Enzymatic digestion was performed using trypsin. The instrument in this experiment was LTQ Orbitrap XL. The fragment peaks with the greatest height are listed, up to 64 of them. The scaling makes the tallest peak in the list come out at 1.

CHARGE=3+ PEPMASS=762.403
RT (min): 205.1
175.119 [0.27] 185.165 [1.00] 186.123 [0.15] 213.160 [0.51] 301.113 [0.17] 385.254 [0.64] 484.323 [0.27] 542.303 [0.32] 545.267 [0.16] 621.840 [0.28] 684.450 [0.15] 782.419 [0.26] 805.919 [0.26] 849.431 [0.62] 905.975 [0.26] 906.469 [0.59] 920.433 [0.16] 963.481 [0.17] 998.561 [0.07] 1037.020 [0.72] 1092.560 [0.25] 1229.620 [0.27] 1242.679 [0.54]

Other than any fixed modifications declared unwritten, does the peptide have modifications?
No reportable modification.

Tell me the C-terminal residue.
Arginine, symbol R.

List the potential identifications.
LVFDLSGPVQHSVFTLSAPDR - 99%

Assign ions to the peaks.
  175.119 y1
  545.267 y5
  906.469 y8
  1092.560 y10
  1229.620 y11
  805.919 y15^2+
  849.431 y16^2+
  905.975 y17^2+
  963.481 y18^2+
  1037.020 y19^2+
  213.160 b2
  185.165 a2